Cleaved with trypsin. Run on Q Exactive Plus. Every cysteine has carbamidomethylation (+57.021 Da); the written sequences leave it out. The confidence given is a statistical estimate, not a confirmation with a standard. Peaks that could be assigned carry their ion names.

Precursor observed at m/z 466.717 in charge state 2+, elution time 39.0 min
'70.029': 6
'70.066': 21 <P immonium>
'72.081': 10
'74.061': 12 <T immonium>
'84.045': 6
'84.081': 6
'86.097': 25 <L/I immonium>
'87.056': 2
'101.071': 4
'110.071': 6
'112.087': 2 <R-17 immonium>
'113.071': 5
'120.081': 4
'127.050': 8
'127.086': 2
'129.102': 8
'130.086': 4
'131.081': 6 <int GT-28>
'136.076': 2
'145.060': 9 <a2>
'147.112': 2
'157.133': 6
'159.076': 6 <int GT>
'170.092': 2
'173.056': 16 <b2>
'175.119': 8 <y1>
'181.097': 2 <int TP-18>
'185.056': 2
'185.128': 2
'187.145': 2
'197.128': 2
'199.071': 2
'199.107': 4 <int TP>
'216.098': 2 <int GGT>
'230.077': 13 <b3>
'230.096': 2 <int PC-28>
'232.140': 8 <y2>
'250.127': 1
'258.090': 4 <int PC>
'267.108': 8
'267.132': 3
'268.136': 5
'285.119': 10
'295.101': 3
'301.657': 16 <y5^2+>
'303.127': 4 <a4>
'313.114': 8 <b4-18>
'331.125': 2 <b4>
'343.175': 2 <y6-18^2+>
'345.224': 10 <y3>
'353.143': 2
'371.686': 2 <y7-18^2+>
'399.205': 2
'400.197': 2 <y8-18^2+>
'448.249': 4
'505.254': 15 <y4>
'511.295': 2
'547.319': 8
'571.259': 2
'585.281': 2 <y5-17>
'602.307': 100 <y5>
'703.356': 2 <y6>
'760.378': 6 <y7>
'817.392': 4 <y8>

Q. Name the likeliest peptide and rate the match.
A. N[Deamidated]GGTPCLGR (confident, 99%)

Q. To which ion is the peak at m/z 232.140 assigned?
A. Peak m/z 232.140 -> y2: the last 2 residues (GR), charge 1+.

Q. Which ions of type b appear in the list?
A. b2, b3 and b4.

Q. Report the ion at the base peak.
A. mz=602.307; ion=y5; description=the last 5 residues (PCLGR), charge 1+

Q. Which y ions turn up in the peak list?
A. y1, y2, y3, y4, y5, y6, y7 and y8.